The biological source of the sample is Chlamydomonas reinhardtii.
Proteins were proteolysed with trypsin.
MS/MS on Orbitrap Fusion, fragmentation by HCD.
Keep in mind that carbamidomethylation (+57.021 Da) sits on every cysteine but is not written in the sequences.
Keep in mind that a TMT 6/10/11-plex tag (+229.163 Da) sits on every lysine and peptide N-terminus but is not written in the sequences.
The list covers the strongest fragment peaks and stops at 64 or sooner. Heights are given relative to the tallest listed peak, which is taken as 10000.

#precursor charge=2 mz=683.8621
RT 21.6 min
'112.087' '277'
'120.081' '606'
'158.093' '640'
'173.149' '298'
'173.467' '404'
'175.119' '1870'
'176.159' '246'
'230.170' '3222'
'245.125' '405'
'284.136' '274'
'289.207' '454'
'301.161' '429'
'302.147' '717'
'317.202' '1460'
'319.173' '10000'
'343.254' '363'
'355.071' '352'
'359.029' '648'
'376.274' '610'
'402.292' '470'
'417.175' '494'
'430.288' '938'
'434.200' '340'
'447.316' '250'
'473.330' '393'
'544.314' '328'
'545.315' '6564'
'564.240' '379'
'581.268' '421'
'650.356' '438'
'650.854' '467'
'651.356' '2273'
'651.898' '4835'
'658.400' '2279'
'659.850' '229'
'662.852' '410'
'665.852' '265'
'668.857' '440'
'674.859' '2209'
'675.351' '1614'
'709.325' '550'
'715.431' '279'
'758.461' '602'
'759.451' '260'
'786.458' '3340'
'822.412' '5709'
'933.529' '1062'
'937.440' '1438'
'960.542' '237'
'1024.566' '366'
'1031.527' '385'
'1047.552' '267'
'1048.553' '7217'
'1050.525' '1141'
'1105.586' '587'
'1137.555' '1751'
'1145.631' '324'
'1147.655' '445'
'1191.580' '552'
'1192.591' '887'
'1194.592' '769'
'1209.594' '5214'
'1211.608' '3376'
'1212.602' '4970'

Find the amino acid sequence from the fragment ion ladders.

The precursor at m/z 683.8621, charge 2+, has a neutral mass of 1365.710 Da.

y ladder, starting at 19.018 for water plus a proton, read from the C-terminus:
y1 175.119: +156.101 = R
y3 319.173: +144.054 = a gap (could be G + S, in either order)
y4 434.200: +115.027 = D
y5 581.268: +147.068 = F
y6 709.325: +128.057 = Q
y7 822.412: +113.087 = L/I
y8 937.440: +115.028 = D
y9 1050.525: +113.085 = L/I
Between the last y ion and the whole peptide (MH+): 316.19 = S with the terminal +229.16

b series (read from the N-terminus; start 1.007, a proton):
b1 317.202: +316.195 = S with the terminal +229.16
b2 430.288: +113.086 = L/I
b3 545.315: +115.027 = D
b4 658.400: +113.085 = L/I
b5 786.458: +128.058 = Q
b6 933.529: +147.071 = F
b7 1048.553: +115.024 = D
b8 1105.586: +57.033 = G
Between the last b ion and the whole peptide (MH+ - H2O): 243.12 = a gap (could be G + W, or R + S, in either order)

From b 1105.586, y 175.119 and the neutral mass: 87.02 = S

The assignment is SIDLQFDGSR, and calculation gives its mass as 1365.709 Da. The masses do not tell L from I, so that choice is not read from the ladders.

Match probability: 0.99
Fragment ions: 175.119 = y1, 319.173 = y3, 434.200 = y4, 581.268 = y5, 709.325 = y6, 822.412 = y7, 937.440 = y8, 1050.525 = y9, 317.202 = b1, 430.288 = b2, 545.315 = b3, 658.400 = b4, 786.458 = b5, 933.529 = b6, 1048.553 = b7, 1105.586 = b8, 158.093 = y1-NH3, 245.125 = y2-NH3, 301.161 = y3-H2O, 302.147 = y3-NH3, 417.175 = y4-NH3, 564.240 = y5-NH3, 1031.527 = b7-NH3, 289.207 = a1, 402.292 = a2, 758.461 = a5, 674.859 = precursor-H2O(2+), 675.351 = precursor-NH3(2+), 112.087 = immonium R-NH3, 120.081 = immonium F, 230.170 = whole tag